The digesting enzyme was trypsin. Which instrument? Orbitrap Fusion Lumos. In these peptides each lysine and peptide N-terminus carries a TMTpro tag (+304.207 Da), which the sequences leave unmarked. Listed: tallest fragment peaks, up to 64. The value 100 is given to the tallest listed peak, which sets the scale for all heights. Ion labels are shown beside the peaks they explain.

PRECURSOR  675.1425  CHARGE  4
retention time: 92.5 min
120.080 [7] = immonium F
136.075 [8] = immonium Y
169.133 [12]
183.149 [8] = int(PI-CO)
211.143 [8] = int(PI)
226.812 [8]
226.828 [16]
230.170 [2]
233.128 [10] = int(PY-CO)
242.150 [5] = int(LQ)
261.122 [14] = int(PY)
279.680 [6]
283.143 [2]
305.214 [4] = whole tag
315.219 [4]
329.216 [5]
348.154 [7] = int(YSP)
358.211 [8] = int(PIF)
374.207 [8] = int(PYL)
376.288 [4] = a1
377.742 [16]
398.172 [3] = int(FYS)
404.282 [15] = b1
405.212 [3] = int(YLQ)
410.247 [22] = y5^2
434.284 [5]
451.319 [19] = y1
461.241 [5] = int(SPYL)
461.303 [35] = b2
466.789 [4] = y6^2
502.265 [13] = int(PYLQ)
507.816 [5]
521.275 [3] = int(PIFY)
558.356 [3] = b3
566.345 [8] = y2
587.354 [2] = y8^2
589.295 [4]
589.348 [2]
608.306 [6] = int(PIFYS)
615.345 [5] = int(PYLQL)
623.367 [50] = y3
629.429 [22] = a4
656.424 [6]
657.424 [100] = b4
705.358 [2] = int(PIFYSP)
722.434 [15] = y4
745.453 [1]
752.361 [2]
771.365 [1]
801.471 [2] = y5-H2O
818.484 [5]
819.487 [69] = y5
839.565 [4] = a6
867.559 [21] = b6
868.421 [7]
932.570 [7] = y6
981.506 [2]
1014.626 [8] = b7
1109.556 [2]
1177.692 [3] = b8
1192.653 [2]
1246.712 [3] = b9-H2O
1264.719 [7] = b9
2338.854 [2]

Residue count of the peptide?
Residue count: 19.

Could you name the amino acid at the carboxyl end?
Lysine, symbol K.

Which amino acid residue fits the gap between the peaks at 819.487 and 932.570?
The spacing comes out at 113.083. That corresponds to leucine or isoleucine (L/I), residue mass 113.084.

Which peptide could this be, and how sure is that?
- VGPVPIFYSPYLQLPVGDK (secure, 99%)

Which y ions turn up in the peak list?
y1, y2, y3, y4, y5, y6 and y8.